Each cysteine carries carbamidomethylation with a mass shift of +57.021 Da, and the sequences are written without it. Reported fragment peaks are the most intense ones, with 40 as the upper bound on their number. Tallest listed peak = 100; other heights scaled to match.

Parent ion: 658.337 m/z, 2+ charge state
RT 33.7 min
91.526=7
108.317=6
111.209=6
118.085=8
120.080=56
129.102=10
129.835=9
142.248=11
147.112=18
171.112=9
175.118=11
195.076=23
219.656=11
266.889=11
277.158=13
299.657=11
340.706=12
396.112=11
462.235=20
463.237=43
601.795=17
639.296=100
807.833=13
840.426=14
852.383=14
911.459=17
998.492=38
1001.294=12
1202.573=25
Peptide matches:
1. IGFSATYDKWK	0.99
Calculated monoisotopic mass: 1314.6608 Da
Matched intensity: 36%
Cleavages seen: 6 of 10
Measured neutral mass: 1314.659 Da
Order not shown by the fragments: T6-W10
Assignments:
| m/z | ion |
|---|---|
| 120.08 | imm(F) |
| 998.49 | y8 |
| 1202.57 | y10 |
| 147.11 | y1 |
| 601.80 | y10++ |
| 911.46 | y7 |
| 840.43 | y6 |
| 129.10 | y1-H2O |
| 171.11 | b2 |

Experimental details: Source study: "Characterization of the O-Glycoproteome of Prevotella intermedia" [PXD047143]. Sampled organism(s): Prevotella intermedia ATCC 25611 = DSM 20706. The sample: strain: ATCC 25611. Protein digestion was performed with trypsin. Instrument | Orbitrap Fusion Lumos.